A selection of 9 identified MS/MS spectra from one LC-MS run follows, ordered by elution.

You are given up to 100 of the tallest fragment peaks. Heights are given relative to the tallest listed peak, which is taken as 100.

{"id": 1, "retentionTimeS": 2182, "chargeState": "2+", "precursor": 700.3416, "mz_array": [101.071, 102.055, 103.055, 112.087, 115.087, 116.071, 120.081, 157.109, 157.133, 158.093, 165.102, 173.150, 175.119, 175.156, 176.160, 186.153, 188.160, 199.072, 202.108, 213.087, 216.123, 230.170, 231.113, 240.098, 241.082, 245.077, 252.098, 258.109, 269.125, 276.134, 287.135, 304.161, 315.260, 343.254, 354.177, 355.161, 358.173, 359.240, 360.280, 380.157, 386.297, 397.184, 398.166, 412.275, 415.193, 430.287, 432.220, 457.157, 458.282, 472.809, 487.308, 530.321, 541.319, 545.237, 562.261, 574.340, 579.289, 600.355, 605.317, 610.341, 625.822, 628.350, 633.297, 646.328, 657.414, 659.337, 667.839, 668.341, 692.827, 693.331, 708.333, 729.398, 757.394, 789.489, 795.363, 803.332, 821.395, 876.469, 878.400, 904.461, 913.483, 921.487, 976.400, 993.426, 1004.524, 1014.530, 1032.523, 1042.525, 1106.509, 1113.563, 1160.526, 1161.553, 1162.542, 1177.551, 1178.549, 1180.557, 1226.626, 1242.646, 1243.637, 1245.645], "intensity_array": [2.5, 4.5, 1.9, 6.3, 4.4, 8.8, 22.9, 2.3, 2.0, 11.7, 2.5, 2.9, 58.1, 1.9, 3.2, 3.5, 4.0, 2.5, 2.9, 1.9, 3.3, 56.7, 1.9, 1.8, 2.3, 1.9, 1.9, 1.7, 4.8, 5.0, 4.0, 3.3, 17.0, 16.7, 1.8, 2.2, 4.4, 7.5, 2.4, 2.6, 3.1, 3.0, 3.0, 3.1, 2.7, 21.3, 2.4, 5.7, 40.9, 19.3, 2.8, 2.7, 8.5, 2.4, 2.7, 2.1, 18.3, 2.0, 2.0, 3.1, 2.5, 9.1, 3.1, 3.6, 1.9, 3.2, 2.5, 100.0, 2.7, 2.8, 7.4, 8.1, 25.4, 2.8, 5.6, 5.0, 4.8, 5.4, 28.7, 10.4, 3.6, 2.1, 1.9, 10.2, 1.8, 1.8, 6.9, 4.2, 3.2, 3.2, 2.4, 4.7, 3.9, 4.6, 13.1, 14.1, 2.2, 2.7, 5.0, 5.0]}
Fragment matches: y1 175.119 | y2 304.161 | y3 432.220 | y4 579.289 | y5 708.333 | y6 795.363 | b1 343.254 | b2 458.282 | b3 605.317 | b5 821.395 | y1-H2O 157.109 | y1-NH3 158.093 | y2-NH3 287.135 | y3-NH3 415.193 | y4-NH3 562.261 | y7-CH4SO 878.400 | y8-CH4SO 993.426 | b3-CH4SO 541.319 | b4-CH4SO 628.350 | b5-CH4SO 757.394 | b6-CH4SO 904.461 | b7-CH4SO 1032.523 | a1 315.260 | a2 430.287 | precursor-CH4SO^2 668.341 | imm(Q) 101.071 | imm(E) 102.055 | imm(R-NH3) 112.087 | imm(F) 120.081 | tag ion 230.170
Interpretation: (tmt)-LDM(ox)SEFQER (0.99)

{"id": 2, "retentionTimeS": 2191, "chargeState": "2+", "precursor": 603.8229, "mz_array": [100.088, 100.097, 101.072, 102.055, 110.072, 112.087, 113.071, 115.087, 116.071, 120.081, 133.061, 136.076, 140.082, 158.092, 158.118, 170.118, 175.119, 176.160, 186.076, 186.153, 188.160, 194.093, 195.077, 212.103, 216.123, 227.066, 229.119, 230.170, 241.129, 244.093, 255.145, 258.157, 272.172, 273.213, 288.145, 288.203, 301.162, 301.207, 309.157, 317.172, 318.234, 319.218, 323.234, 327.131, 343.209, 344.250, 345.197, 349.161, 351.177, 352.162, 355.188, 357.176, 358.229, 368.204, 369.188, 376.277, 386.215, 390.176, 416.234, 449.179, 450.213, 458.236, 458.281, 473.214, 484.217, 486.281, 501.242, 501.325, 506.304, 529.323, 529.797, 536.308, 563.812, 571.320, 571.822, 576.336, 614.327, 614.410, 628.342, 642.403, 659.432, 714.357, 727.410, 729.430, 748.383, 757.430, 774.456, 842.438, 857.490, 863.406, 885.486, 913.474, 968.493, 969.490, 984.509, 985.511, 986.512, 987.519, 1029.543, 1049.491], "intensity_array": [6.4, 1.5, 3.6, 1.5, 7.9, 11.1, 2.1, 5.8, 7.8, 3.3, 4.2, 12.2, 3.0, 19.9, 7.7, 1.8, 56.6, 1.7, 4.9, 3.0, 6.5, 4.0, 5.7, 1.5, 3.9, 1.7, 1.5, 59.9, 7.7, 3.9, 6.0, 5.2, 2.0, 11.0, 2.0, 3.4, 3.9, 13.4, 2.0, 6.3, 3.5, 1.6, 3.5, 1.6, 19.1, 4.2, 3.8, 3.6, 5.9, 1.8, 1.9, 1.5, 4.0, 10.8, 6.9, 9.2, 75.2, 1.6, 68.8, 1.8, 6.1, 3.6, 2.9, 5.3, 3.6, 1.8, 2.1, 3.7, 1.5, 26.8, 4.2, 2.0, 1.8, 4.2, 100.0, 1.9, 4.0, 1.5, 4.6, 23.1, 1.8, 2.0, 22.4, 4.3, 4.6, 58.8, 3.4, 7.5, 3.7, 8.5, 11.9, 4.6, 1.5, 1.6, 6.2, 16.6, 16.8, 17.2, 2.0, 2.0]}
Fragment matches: y1 175.119 | y3 450.213 | b1 301.207 | b2 416.234 | b3 529.323 | b4 642.403 | b5 757.430 | b6 885.486 | y1-NH3 158.092 | y2-CH4SO 258.157 | y3-CH4SO 386.215 | y4-CH4SO 501.242 | y5-CH4SO 614.327 | y6-CH4SO 727.410 | y7-CH4SO 842.438 | a1 273.213 | a3 501.325 | a4 614.410 | a5 729.430 | a6 857.490 | precursor-CH4SO^2 571.822 | internal-LDQ 357.176 | imm(Q) 101.072 | imm(R-NH3) 112.087 | tag ion 230.170
Interpretation: (tmt)-ADILDQM(ox)R (0.98)

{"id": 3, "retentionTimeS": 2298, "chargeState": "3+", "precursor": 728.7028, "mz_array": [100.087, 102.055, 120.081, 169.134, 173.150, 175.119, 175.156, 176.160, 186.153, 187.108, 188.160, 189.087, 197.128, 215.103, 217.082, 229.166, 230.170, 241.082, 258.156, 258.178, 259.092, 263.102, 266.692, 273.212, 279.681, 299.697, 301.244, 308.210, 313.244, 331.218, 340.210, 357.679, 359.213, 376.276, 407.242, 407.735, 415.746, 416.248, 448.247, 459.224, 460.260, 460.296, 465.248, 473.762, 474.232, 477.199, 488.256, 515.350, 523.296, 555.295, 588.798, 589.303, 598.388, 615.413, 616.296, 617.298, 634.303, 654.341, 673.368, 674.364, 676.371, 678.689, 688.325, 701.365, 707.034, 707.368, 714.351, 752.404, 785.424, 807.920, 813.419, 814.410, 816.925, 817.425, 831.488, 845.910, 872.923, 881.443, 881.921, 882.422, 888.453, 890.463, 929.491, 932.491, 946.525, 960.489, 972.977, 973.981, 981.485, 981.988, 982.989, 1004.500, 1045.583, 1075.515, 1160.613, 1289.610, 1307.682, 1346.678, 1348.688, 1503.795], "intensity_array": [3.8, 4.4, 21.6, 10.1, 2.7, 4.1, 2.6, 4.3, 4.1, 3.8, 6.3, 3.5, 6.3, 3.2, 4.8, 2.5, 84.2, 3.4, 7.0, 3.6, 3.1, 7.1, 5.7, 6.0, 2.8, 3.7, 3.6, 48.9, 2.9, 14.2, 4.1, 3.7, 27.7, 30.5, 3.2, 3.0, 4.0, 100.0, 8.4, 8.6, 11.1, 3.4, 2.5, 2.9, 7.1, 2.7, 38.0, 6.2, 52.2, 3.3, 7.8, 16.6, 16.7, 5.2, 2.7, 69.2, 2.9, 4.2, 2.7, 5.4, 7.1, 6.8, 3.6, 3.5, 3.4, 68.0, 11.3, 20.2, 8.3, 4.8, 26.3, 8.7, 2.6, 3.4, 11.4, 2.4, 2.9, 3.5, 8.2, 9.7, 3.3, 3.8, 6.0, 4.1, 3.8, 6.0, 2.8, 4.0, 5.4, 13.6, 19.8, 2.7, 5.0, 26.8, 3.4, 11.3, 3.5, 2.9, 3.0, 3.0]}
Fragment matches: y1 376.276 | y2^2 266.692 | y3^2 340.210 | y5^2 448.247 | y7^2 555.295 | b1 359.213 | b2 488.256 | b3 617.298 | b4 714.351 | b5 813.419 | b6 960.489 | b7 1075.515 | b9 1289.610 | y2-NH3 515.350 | y2-NH3^2 258.178 | y3-CH4SO 615.413 | y3-CH4SO^2 308.210 | y5-CH4SO 831.488 | y5-CH4SO^2 416.248 | y7-CH4SO 1045.583 | y7-CH4SO^2 523.296 | y8-CH4SO 1160.613 | y9-CH4SO 1307.682 | y11-CH4SO 1503.795 | a1 331.218 | a2 460.260 | a3 589.303 | a5 785.424 | a6 932.491 | precursor-CH4SO^3 707.368 | internal-PVFD 459.224 | internal-FDVD 477.199 | imm(E) 102.055 | imm(F) 120.081 | tag ion 230.170
Interpretation: (tmt)-EEEPVFDVDSEM(ox)RK(tmt) (0.99)

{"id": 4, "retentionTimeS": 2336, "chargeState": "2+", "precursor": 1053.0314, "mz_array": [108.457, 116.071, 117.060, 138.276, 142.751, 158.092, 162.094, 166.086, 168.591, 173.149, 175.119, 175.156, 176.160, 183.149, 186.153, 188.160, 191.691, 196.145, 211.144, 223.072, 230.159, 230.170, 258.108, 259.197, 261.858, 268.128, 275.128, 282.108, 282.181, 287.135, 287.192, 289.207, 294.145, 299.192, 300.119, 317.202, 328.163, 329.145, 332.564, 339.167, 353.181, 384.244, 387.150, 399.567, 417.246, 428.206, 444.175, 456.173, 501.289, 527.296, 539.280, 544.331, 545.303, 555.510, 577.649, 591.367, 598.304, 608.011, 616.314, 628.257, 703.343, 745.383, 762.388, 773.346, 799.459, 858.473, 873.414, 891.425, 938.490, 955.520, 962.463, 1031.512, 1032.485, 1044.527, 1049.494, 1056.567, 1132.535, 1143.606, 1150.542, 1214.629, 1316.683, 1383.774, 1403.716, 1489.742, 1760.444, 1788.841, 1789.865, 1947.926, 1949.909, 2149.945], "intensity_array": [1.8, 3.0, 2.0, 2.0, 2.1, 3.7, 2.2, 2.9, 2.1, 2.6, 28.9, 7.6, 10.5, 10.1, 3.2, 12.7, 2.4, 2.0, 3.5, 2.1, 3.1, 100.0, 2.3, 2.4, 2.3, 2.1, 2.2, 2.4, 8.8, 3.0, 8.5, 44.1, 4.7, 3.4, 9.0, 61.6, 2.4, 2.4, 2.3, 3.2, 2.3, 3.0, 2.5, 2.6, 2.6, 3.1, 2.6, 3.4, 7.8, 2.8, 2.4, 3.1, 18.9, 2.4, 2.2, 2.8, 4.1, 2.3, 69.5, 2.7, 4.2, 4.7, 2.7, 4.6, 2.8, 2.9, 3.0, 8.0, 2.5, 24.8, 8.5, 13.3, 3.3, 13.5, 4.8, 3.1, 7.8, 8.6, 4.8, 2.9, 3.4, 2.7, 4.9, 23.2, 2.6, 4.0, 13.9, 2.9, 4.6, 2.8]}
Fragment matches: y1 175.119 | y3 417.246 | y4 545.303 | y6 745.383 | y7 858.473 | y8 955.520 | y9 1056.567 | y10 1143.606 | y11 1214.629 | y14 1489.742 | b1 317.202 | b3 501.289 | b4 616.314 | b5 703.343 | b7 891.425 | b8 962.463 | b9 1049.494 | b10 1150.542 | y1-NH3 158.092 | y2-NH3 287.135 | y4-H2O 527.296 | y8-NH3 938.490 | b4-H2O 598.304 | b7-H2O 873.414 | b10-H2O 1132.535 | a1 289.207 | precursor-NH3^2 1044.527 | internal-PI-CO 183.149 | internal-PI 211.144 | internal-EQ 258.108 | internal-PSD-H2O 282.108 | internal-PIA 282.181 | internal-PSD 300.119 | internal-AEQ 329.145 | internal-PSDS 387.150 | internal-PIAEQ 539.280 | tag ion 230.170
Interpretation: (tmt)-SPSDSSTASTPIAEQIER (0.99)

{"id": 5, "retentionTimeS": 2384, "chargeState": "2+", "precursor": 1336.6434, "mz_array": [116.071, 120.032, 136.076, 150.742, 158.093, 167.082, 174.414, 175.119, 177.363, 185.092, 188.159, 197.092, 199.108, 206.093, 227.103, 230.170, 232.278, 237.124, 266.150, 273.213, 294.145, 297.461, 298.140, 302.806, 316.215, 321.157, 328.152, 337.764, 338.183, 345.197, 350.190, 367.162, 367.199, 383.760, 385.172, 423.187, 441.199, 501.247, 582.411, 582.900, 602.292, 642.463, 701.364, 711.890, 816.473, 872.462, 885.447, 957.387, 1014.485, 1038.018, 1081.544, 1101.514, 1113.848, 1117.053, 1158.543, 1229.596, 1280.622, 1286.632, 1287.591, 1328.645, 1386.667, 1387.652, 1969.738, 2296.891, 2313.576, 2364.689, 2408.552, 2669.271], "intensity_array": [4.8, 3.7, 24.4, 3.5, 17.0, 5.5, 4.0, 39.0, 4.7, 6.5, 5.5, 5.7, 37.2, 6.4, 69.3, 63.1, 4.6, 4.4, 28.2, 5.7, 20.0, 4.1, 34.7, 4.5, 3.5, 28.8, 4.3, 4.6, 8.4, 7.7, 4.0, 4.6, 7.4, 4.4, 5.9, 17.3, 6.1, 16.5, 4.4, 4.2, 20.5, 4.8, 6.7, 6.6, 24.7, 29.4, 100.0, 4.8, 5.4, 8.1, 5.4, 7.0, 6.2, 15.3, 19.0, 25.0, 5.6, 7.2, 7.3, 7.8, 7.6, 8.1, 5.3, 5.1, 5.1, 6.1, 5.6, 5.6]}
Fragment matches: y1 175.119 | y2 338.183 | y3 501.247 | y4 602.292 | y5 701.364 | y7 885.447 | y8 1014.485 | y9 1101.514 | y10 1158.543 | y11 1287.591 | y12 1386.667 | y13^2 872.462 | y21^2 1229.596 | b4 441.199 | b11 1286.632 | y1-NH3 158.093 | y2-NH3 321.157 | b2-H2O 197.092 | b3-H2O 294.145 | b4-H2O 423.187 | internal-PS-H2O 167.082 | internal-PS 185.092 | internal-TP 199.108 | internal-PE 227.103 | internal-PEA 298.140 | internal-TPE 328.152 | internal-PEAS 385.172 | imm(Y) 136.076 | tag ion 230.170
Interpretation: (ac)-ATPEASGSGEK(tmt)VEGSEPSVTYYR (0.99)

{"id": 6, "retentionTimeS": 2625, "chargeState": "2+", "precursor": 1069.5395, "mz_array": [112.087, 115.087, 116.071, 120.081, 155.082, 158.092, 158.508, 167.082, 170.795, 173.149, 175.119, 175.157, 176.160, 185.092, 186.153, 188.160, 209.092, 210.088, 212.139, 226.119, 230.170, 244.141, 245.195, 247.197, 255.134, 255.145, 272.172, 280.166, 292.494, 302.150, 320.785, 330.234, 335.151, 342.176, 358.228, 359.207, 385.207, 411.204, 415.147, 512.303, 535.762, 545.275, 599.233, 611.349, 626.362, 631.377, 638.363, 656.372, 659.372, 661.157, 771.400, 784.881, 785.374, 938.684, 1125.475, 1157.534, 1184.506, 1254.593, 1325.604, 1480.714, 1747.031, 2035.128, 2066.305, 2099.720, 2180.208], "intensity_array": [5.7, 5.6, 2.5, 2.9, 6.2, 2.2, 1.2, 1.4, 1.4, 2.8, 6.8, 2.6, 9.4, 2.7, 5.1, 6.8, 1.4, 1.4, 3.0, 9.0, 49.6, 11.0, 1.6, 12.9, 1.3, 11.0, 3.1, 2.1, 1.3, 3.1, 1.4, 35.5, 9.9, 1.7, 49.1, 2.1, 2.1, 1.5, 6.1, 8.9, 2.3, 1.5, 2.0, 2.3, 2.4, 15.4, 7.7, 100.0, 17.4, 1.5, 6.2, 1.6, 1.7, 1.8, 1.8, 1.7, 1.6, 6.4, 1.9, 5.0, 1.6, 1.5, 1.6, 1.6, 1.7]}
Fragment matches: y1 175.119 | y2 272.172 | y3 359.207 | y6 656.372 | y7 771.400 | y10^2 535.762 | y11 1157.534 | y12 1254.593 | b1 358.228 | b3 512.303 | b4 659.372 | y1-NH3 158.092 | y2-NH3 255.145 | y3-NH3 342.176 | y6-H2O 638.363 | a1 330.234 | a4 631.377 | internal-PG 155.082 | internal-PS-H2O 167.082 | internal-PS 185.092 | internal-PQ 226.119 | internal-PGF 302.150 | internal-PSLS 385.207 | internal-PSDD 415.147 | internal-PSPSDD 599.233 | imm(R-NH3) 112.087 | imm(F) 120.081 | tag ion 230.170
Interpretation: (tmt)-QPGFPQPSPSDDPSLSPR (0.99)

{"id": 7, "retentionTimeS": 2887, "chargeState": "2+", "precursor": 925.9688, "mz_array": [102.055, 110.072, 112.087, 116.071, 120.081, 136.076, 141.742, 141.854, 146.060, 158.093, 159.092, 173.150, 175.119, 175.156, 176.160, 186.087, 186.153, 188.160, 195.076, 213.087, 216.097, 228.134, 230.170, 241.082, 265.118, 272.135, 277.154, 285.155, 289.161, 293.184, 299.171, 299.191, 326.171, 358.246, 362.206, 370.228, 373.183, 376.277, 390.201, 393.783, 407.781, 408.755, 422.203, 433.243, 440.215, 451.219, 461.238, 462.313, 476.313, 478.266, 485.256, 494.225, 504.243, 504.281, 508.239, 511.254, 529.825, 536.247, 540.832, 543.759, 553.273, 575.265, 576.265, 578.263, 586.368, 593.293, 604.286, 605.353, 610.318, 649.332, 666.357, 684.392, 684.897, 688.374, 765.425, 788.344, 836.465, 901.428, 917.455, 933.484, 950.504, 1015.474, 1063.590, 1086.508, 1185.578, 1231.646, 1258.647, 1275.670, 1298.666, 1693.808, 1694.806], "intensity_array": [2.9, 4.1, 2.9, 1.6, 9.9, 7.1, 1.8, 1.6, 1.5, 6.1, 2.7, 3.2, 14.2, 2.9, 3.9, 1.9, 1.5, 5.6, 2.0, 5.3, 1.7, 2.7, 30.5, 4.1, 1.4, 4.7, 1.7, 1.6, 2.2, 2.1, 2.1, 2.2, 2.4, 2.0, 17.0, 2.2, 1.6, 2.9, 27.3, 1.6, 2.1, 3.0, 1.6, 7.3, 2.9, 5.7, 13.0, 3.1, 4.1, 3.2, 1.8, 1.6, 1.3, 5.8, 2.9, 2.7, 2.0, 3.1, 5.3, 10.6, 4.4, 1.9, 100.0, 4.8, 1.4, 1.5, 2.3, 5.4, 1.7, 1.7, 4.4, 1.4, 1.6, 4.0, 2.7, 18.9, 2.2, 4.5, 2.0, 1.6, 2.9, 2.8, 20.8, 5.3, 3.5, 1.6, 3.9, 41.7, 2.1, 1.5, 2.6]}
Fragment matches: y1 175.119 | y2 289.161 | y4 553.273 | y5 666.357 | y6 765.425 | y7 836.465 | y8 950.504 | y9 1063.590 | y11 1275.670 | b1 390.201 | b2 461.238 | b3 576.265 | b5 788.344 | b6 901.428 | b7 1015.474 | b8 1086.508 | b9 1185.578 | b10 1298.666 | y1-NH3 158.093 | y2-NH3 272.135 | y3-NH3 373.183 | y4-NH3 536.247 | y5-NH3 649.332 | y8-NH3 933.484 | y11-NH3 1258.647 | a1 362.206 | a2 433.243 | precursor-NH3^2 917.455 | internal-NA 186.087 | internal-DP 213.087 | internal-TN 216.097 | internal-LN 228.134 | internal-YT 265.118 | internal-LY 277.154 | internal-NAV 285.155 | internal-LNA 299.171 | internal-PDL 326.171 | internal-PDLN 440.215 | internal-PDLNA 511.254 | internal-PDLNAV 610.318 | imm(R-NH3) 112.087 | imm(Y) 136.076 | tag ion 230.170
Interpretation: (tmt)-C(cam)ADPDLNAVLYTNR (0.99)

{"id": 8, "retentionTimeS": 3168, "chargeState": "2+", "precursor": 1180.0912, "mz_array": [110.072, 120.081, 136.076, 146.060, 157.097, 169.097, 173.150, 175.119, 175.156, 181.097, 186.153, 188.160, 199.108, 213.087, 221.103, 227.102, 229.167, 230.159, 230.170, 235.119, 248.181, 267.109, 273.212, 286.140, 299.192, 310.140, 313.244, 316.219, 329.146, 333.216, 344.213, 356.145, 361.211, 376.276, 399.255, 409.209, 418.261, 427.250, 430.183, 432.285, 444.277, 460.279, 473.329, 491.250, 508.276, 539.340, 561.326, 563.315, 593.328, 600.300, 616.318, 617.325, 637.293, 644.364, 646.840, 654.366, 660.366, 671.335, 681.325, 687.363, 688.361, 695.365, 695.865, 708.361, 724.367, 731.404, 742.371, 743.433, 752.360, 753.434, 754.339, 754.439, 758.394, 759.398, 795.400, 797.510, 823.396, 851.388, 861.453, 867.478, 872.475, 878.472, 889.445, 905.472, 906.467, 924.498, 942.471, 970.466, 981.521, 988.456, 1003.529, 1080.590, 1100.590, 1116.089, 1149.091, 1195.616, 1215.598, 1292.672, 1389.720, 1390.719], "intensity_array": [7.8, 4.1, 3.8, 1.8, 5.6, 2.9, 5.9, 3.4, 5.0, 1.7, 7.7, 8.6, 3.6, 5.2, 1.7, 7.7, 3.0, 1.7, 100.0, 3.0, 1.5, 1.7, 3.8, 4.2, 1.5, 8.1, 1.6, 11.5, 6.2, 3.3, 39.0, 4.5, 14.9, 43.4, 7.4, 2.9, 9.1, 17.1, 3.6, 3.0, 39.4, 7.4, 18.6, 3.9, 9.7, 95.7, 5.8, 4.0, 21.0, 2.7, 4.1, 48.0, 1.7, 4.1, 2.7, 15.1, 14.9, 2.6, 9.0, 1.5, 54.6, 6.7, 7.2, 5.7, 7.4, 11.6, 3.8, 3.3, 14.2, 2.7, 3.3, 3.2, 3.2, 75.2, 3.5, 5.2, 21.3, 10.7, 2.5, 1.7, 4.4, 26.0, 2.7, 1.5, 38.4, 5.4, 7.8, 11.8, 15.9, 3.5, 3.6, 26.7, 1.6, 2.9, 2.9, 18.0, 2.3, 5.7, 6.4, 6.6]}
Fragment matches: y1 376.276 | y3 593.328 | b1 361.211 | b2 460.279 | b3 561.326 | b4 708.361 | b4-CH4SO 644.364 | b5-CH4SO 743.433 | b6-CH4SO 872.475 | b8-CH4SO 1100.590 | a1 333.216 | a2 432.285 | tag ion 230.170
Interpretation: (tmt)-MVTM(ox)VEIDQM(ox)VIDGC(cam)K(tmt) (0.90)

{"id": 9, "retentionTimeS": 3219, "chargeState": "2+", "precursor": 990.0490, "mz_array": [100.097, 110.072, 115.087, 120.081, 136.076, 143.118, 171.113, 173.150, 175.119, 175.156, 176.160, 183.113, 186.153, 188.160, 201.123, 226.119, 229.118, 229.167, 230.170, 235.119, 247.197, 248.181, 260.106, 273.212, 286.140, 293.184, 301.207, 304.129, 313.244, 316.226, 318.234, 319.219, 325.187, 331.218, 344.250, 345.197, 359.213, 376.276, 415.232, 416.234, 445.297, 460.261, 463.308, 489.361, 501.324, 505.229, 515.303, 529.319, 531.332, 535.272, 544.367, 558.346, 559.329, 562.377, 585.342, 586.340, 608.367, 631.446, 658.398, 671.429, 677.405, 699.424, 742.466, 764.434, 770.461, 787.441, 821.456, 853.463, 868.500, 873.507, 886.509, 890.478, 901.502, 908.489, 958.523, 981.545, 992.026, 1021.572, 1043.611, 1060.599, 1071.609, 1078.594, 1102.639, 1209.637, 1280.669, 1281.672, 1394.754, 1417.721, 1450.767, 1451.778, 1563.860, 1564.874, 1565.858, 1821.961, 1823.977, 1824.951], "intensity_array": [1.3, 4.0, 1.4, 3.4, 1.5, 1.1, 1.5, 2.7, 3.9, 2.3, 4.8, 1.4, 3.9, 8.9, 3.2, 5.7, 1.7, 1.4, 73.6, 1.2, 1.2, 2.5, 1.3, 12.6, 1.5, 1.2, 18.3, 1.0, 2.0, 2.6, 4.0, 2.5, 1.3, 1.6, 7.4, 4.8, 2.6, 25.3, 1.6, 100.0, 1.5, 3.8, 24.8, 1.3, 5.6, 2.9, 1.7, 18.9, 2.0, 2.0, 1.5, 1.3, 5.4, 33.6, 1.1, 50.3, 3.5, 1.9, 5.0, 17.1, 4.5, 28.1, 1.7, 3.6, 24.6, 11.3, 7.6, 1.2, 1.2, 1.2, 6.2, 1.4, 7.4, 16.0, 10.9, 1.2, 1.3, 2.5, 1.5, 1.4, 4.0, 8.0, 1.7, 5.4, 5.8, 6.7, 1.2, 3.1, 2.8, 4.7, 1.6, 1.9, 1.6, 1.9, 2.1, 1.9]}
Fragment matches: y1 376.276 | y2 463.308 | y3 562.377 | y4 677.405 | y5 764.434 | y6 821.456 | y7 908.489 | y8 1021.572 | y9 1078.594 | y10 1209.637 | y11 1280.669 | y13 1450.767 | y14 1563.860 | b1 301.207 | b2 416.234 | b3 529.319 | b4 586.340 | b5 699.424 | b6 770.461 | b7 901.502 | b8 958.523 | b9 1071.609 | b13 1417.721 | y2-H2O 445.297 | y3-H2O 544.367 | y7-H2O 890.478 | a1 273.212 | a3 501.324 | a4 558.346 | a5 671.429 | a6 742.466 | a7 873.507 | a9 1043.611 | internal-IG-CO 143.118 | internal-IG 171.113 | internal-IS-H2O 183.113 | internal-IS 201.123 | internal-DI 229.118 | internal-AMG 260.106 | internal-DIG 286.140 | tag ion 230.170 | y11 M+1 1281.672 | y13 M+1 1451.778 | y14 M+1 1564.874
Interpretation: (tmt)-ADIGIAMGISGSDVSK(tmt) (0.99)

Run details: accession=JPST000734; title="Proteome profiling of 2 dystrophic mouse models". Material from Mus musculus was analysed. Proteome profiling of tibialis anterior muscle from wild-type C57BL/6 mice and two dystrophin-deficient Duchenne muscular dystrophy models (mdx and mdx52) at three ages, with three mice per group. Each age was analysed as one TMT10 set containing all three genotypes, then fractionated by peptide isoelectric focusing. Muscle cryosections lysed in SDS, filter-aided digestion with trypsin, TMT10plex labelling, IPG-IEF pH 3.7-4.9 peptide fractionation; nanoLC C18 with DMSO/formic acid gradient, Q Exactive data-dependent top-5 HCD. Experimental condition: strain: C57BL/6 background; material: tibialis anterior muscle; health: mixed: healthy and Duchenne muscular dystrophy models; time: 16 weeks of age; multiplexed genotypes: wild type, mdx, mdx52 (3 mice each); fraction: IEF fraction 21. enzyme=trypsin. Mass spectrometer: Q Exactive. Fragmentation method: HCD.